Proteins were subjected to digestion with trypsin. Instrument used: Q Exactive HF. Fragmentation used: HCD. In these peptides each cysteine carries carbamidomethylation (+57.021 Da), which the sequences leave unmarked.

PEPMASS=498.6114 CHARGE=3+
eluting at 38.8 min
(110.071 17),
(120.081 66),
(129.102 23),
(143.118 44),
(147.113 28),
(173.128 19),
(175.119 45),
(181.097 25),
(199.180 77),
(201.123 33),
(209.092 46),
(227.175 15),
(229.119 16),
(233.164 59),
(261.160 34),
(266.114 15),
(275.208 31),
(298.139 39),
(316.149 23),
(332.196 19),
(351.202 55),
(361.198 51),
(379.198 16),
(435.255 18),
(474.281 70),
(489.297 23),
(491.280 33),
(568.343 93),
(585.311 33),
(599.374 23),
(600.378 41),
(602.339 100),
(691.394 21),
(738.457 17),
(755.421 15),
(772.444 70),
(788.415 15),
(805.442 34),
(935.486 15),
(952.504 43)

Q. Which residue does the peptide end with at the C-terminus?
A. K, lysine.

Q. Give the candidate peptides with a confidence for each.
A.
1. IIDSLFNTVTDKK [0.99]

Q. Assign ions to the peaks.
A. 120.081 immonium F, 129.102 y_1-H2O, 147.113 y_1, 199.180 a_2, 227.175 b_2, 275.208 y_2, 298.139 internal IDS-H2O, 316.149 internal IDS, 491.280 y_4, 691.394 y_6, 788.415 y_7-NH3, 805.442 y_7, 935.486 y_8-NH3, 952.504 y_8